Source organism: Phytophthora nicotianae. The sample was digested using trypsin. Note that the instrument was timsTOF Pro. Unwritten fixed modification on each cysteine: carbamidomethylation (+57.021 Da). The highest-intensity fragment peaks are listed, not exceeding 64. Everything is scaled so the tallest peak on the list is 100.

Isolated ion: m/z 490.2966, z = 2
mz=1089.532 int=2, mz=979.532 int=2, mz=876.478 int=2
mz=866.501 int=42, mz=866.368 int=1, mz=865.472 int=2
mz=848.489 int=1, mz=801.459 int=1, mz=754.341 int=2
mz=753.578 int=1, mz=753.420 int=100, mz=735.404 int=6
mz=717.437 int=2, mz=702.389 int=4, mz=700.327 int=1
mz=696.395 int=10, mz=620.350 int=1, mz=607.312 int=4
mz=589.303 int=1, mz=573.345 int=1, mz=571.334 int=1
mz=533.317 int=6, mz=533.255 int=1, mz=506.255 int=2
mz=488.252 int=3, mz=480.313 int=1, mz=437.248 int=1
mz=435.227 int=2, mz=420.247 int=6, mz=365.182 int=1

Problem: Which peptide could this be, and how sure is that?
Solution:
1) ILGYITATK 0.99

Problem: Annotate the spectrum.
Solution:
y4 420.247
y6 696.395
y7 753.420
y8 866.501
y7-H2O 735.404
y8-H2O 848.489
int(GYIT) 435.227

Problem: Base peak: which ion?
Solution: The peak at m/z 753.420 is the ion y7, which here means the last 7 residues (GYITATK), charge 1+.

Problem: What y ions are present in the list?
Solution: y4, y6, y7 and y8.

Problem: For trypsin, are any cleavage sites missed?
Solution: Zero.